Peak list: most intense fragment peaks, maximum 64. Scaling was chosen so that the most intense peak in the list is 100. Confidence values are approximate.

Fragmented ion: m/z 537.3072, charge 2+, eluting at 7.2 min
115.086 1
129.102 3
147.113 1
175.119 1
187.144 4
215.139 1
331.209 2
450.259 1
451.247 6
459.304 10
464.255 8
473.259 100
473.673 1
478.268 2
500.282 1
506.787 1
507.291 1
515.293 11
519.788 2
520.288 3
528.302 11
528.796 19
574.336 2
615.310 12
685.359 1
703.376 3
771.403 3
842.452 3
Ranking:
1. TLREDGVRK - 99%
Mods: none
Chemical formula: C44H80N16O15
Theoretical neutral mass: 1072.5989 Da
Mass error: +0.9 ppm
Intensity explained: 39%
Bonds covered: 6 of 8
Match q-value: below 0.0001
From protein: Type II secretion system protein E (Amuc_1586, B2ULL9)
Residues: 518-526
Measured neutral mass: 1072.600 Da
Residues the ladder does not order: T1-L2, G6-V7
Identified fragments: y(1)-H2O at 129.10, y(1) at 147.11, a(2) at 187.14, b(2) at 215.14, y(4) at 459.30, b(8)^2+ at 464.26, y(8)-NH3^2+ at 478.27, b(4) at 500.28, prec-H2O^2+ at 528.30, prec-NH3^2+ at 528.80, y(5) at 574.34, b(5) at 615.31, y(6)-H2O at 685.36, y(6) at 703.38, b(7) at 771.40, y(7)-NH3 at 842.45

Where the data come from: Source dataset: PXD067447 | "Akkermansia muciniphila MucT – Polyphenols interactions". The material is from Akkermansia muciniphila ATCC BAA-835. The sample: strain: MucT (ATCC BAA-835); material: cells; medium: basal medium; treatment: vehicle control; time: 12 h. Enzymatic digestion was performed using trypsin. Spectra were acquired by HCD fragmentation; the instrument was Orbitrap Exploris 480.